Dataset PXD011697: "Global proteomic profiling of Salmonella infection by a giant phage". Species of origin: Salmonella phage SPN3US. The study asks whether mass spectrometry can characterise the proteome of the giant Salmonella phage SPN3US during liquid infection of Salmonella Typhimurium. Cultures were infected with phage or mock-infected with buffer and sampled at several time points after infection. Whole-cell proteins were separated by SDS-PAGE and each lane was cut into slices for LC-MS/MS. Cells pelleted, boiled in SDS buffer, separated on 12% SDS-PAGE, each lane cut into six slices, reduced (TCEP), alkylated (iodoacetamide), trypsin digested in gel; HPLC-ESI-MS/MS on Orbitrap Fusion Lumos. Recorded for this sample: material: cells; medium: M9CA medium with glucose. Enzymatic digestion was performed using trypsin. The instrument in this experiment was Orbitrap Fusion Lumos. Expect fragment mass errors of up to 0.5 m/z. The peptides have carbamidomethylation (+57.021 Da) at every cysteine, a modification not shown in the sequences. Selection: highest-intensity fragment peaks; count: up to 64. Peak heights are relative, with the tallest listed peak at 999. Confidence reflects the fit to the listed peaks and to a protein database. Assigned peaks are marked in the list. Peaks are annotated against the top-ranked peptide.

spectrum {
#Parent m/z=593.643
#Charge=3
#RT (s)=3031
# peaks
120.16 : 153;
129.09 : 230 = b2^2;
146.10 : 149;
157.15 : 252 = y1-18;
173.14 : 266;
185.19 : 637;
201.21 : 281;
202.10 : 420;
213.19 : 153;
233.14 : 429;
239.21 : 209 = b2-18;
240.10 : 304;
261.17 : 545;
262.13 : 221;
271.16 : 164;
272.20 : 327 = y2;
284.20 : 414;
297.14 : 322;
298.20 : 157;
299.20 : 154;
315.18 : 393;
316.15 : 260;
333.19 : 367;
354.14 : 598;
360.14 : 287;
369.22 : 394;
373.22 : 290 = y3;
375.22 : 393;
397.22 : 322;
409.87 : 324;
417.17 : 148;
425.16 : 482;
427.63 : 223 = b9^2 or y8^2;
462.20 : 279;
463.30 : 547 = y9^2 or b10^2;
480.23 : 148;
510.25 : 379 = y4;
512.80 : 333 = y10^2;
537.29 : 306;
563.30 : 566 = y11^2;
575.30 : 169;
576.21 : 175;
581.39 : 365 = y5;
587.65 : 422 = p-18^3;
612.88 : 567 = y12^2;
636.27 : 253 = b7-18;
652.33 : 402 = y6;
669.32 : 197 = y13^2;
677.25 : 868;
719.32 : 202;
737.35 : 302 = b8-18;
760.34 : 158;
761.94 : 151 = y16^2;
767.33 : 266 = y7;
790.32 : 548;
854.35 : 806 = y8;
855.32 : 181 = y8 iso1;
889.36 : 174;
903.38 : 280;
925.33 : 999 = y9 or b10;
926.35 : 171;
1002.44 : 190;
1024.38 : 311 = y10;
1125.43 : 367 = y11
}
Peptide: QQGGAIVTVASDAAHTPR
Probability: 99%
Theoretical neutral mass: 1777.9071 Da
Explained intensity: 42%
Bond coverage: 12 of 17
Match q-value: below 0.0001
Precursor neutral mass: 1777.907 Da
Order taken from the database: G3-A5, V9-A10, P17-R18